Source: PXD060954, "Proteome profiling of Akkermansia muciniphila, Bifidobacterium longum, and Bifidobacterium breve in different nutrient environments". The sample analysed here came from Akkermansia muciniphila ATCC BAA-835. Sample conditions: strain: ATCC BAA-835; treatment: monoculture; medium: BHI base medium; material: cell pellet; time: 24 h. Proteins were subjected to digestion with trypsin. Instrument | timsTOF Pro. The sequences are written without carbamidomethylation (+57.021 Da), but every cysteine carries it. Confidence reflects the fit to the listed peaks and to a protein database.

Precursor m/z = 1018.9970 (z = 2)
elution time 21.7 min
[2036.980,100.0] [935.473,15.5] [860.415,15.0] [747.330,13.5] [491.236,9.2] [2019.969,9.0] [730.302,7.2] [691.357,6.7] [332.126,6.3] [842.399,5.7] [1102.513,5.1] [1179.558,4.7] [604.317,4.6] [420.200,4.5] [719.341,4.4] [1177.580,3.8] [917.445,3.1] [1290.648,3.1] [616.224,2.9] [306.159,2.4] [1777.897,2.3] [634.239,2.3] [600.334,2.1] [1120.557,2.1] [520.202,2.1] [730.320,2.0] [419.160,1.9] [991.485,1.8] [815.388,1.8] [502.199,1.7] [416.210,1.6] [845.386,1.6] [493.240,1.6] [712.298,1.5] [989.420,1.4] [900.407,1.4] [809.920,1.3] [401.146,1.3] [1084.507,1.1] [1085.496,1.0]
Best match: MEASTNLIGGQPFSIANMR (secure)
Molecular formula: C86H141N25O28S2
Calculated mass: 2035.9819 Da
Intensity explained: 87%
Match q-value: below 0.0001
Measured neutral mass: 2035.979 Da
Residues whose order the peaks leave open: M1-A3, G10-Q11, P12-F13, M18-R19
Fragment matches: y2 at 306.159 | y3 at 420.200 | y4 at 491.236 | y5 at 604.317 | y6 at 691.357 | y8 at 935.473 | y10 at 1120.557 | y11 at 1177.580 | y12 at 1290.648 | y15++ at 809.920 | b3 at 332.126 | b4 at 419.160 | b5 at 520.202 | b6 at 634.239 | b7 at 747.330 | b8 at 860.415 | b9 at 917.445 | b11 at 1102.513 | b4-H2O at 401.146 | b5-H2O at 502.199 | b7-NH3 at 730.302 | b8-H2O at 842.399 | b9-NH3 at 900.407 | b11-H2O at 1084.507 | b11-NH3 at 1085.496 | a7 at 719.341 | precursor at 2036.980 | int STNL at 416.210